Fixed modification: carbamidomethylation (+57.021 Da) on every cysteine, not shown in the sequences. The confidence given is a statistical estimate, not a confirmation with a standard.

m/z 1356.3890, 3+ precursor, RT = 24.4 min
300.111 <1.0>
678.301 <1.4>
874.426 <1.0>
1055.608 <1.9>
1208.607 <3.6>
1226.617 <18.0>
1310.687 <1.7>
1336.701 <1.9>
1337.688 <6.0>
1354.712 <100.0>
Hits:
- MARFSYSVIWIMAISKVFELGLVAGLGHQEFARPSR, 0.60
Annotated peaks: 1354.712 is b11 | 1336.701 is b11-H2O | 1337.688 is b11-NH3

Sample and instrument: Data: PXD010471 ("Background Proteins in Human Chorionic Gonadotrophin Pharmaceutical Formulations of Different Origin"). The sample was taken from Homo sapiens. The sample was digested using trypsin. The measurements used Q Exactive as the mass spectrometer and HCD for fragmentation.